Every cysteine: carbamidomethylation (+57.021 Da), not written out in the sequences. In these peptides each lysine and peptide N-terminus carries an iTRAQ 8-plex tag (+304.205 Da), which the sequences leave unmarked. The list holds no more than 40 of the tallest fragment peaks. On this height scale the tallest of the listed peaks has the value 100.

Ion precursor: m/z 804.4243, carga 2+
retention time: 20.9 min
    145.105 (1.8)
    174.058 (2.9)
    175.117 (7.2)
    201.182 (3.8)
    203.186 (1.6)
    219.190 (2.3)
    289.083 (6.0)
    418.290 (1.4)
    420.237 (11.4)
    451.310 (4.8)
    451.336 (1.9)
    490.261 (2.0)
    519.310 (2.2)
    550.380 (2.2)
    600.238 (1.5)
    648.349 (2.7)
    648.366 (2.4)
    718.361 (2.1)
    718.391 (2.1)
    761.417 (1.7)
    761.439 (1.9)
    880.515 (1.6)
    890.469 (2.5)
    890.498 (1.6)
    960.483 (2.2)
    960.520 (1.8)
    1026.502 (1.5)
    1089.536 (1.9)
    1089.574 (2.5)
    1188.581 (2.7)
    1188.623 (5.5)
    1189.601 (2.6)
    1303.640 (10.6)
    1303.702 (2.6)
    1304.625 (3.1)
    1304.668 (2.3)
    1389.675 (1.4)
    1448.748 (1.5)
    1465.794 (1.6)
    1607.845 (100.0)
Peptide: DVEIEVETVDR (near certain, 99%)
Cleavages seen: 7 of 10
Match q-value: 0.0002
Precursor neutral mass: 1606.834 Da
Fragment annotation:
    145.105 (1.8) unassigned
    174.058 (2.9) unassigned
    175.117 (7.2) y1
    201.182 (3.8) unassigned
    203.186 (1.6) unassigned
    219.190 (2.3) unassigned
    289.083 (6.0) unassigned
    418.290 (1.4) unassigned
    420.237 (11.4) b1
    451.310 (4.8) unassigned
    451.336 (1.9) unassigned
    490.261 (2.0) y4
    519.310 (2.2) b2
    550.380 (2.2) unassigned
    600.238 (1.5) unassigned
    648.349 (2.7) b3
    648.366 (2.4) unassigned
    718.361 (2.1) y6
    718.391 (2.1) unassigned
    761.417 (1.7) unassigned
    761.439 (1.9) b4
    880.515 (1.6) unassigned
    890.469 (2.5) b5
    890.498 (1.6) unassigned
    960.483 (2.2) y8
    960.520 (1.8) unassigned
    1026.502 (1.5) unassigned
    1089.536 (1.9) y9
    1089.574 (2.5) unassigned
    1188.581 (2.7) unassigned
    1188.623 (5.5) y10
    1189.601 (2.6) unassigned
    1303.640 (10.6) unassigned
    1303.702 (2.6) unassigned
    1304.625 (3.1) unassigned
    1304.668 (2.3) unassigned
    1389.675 (1.4) unassigned
    1448.748 (1.5) unassigned
    1465.794 (1.6) unassigned
    1607.845 (100.0) precursor

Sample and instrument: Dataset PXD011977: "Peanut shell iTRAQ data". Species: Arachis hypogaea. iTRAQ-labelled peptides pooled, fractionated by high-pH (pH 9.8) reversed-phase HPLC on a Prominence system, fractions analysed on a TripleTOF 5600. Experimental condition: run type: fraction series; material: shell; extract: high-pH reversed-phase peptide fraction; itraq channels: mixed treatment conditions. Enzymatic digestion was performed using trypsin. MS used: TripleTOF 5600.